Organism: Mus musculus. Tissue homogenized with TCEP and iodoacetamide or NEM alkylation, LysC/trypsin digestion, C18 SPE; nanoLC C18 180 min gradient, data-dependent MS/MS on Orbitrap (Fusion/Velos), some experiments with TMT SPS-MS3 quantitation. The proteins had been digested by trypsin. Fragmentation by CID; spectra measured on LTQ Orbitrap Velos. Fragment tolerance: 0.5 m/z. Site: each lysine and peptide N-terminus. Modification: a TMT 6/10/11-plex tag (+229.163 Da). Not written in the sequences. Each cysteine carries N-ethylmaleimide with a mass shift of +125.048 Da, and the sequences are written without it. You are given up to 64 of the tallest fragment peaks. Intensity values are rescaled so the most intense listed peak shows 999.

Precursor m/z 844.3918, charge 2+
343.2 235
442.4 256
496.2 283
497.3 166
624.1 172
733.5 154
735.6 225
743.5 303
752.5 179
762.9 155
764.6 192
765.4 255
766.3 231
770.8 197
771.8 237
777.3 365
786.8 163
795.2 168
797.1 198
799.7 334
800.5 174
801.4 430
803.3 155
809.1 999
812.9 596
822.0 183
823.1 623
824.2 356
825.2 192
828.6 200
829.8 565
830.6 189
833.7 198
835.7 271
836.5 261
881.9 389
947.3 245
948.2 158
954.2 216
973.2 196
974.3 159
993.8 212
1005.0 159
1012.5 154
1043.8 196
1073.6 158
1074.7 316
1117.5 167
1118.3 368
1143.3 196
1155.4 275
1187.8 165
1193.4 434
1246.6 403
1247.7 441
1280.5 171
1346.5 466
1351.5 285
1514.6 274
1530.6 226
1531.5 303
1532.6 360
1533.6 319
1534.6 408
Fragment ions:
mz,ion
496.2,y4
954.2,y7
1117.5,y8
343.2,b1
Candidate: LCYTCESAYR (probable)
Calculated monoisotopic mass: 1686.7585 Da
Precursor error: +6.3 ppm
Intensity explained: 5%
Bonds covered: 4 of 9
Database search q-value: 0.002
Observed mass: 1686.769 Da